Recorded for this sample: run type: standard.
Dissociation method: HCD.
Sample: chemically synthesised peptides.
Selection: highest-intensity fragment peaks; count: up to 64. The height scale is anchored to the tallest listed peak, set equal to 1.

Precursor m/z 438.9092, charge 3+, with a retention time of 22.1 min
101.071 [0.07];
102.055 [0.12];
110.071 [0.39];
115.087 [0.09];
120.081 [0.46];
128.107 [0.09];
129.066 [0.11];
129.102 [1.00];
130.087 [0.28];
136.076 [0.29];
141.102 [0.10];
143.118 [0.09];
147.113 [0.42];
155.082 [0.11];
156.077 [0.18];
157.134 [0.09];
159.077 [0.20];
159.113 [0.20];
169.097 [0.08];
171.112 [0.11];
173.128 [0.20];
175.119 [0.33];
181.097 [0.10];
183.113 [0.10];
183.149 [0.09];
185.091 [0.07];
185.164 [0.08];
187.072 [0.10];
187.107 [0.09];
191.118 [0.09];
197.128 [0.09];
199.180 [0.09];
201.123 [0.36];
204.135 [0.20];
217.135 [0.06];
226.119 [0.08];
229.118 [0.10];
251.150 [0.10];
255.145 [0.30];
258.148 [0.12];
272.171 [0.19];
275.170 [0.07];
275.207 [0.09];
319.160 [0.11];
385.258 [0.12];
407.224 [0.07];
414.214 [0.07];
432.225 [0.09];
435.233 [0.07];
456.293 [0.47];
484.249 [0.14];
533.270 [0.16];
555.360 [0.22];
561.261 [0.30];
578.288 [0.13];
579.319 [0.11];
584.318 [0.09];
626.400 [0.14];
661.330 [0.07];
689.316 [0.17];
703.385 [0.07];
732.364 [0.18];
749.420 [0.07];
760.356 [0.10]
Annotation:
y1: 175.119
y2: 272.171
y3: 385.258
y4: 456.293
y5: 555.360
y6: 626.400
b4: 432.225
b5: 561.261
b6: 689.316
b7: 760.356
y2-NH3: 255.145
b4-H2O: 414.214
a5: 533.270
a6: 661.330
a7: 732.364
imm Q: 101.071
imm E: 102.055
Possible sequences:
* RTSSEQAVALPR (0.99)
Modifications: none; Monoisotopic mass: 1313.7052 Da; Intensity explained: 30%; Bond coverage: 8 of 11